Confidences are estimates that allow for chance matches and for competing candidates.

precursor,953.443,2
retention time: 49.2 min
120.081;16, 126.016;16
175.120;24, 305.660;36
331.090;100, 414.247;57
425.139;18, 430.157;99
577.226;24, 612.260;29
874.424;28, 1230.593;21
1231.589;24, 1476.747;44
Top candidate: [+43.0058]-DDGVFVQEVMQNSPAAR
Reliability: 40%
Runners-up: none
Precursor neutral mass: 1904.871 Da
Fragment assignments:
ion	m/z
b3	331.090
b4	430.157
y4	414.247
y8	874.424
y11 M+1	1231.589
b5	577.226
y1	175.120
y11	1230.593
imm(F)	120.081

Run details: Taxonomy: Mus musculus. Sample conditions: strain: NIH3T3; material: cell lysate; extract: biotinylated 20(S)-hydroxycholesterol probe pulldown. Protein digestion was performed with trypsin. Method used for fragmentation: HCD.